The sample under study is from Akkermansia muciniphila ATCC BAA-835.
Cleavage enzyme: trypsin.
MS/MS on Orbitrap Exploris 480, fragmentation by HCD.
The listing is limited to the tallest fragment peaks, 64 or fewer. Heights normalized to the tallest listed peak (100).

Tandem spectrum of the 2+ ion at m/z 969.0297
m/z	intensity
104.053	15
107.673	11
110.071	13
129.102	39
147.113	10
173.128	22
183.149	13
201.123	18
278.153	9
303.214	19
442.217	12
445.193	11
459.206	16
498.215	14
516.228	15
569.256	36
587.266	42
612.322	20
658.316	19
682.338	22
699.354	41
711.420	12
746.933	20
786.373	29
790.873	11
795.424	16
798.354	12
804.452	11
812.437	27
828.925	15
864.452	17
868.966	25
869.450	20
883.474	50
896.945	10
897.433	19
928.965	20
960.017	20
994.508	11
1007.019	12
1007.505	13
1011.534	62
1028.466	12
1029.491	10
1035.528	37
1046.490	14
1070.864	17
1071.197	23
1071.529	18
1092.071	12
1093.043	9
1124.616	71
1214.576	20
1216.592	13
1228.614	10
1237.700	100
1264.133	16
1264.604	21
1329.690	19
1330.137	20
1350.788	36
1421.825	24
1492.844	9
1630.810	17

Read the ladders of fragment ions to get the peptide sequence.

Precursor: m/z 969.0297; charge: 2+; neutral mass: 1936.045 Da.

Starting from water plus a proton (19.018), the y series reads from the C-terminus:
y1 147.113: +128.095 = K
y2 303.214: +156.101 = R
y 612.322: +309.108 = an unassigned stretch
y 699.354: +87.032 = S
y 812.437: +113.083 = L/I
y 883.474: +71.037 = A
y 1011.534: +128.060 = Q
y 1124.616: +113.082 = L/I
y 1237.700: +113.084 = L/I
y 1350.788: +113.088 = L/I
y 1421.825: +71.037 = A
How far from the last y ion to MH+? 515.23 = an unassigned stretch

Starting from a proton (1.007), the b series reads from the N-terminus:
b2 201.123: +200.116 = perhaps L/I + S, or T + V (order unknown)
b4 445.193: +244.070 = perhaps D + E, or M(+15.99) + P (order unknown)
b5 516.228: +71.035 = A
b6 587.266: +71.038 = A

Sequence with mass gaps: [200.116 Da][244.070 Da]AALLLQALS[309.108 Da]RK. L stands for leucine or isoleucine, which have the same mass.

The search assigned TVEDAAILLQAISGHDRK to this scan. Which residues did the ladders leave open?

TV weighs 200.116, for the gap of 200.116.
ED weighs 244.070, for the gap of 244.070.
GHD weighs 309.107, for the gap of 309.108.
The whole peptide comes to 1936.038 Da, against 1936.045 measured.

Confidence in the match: secure, 99%
Interpreted peaks: 110.071: imm(H); 129.102: y_1-H2O; 147.113: y_1; 173.128: a_2; 201.123: b_2; 303.214: y_2; 445.193: b_4; 498.215: b_5-H2O; 516.228: b_5; 569.256: b_6-H2O; 587.266: b_6; 612.322: y_5; 682.338: b_7-H2O; 699.354: y_6; 711.420: y_13++; 746.933: y_14++; 795.424: b_8-H2O; 804.452: y_15++; 812.437: y_7; 868.966: y_16++; 883.474: y_8; 960.017: precursor-H2O++; 994.508: y_9-NH3; 1011.534: y_9; 1124.616: y_10; 1237.700: y_11; 1350.788: y_12; 1421.825: y_13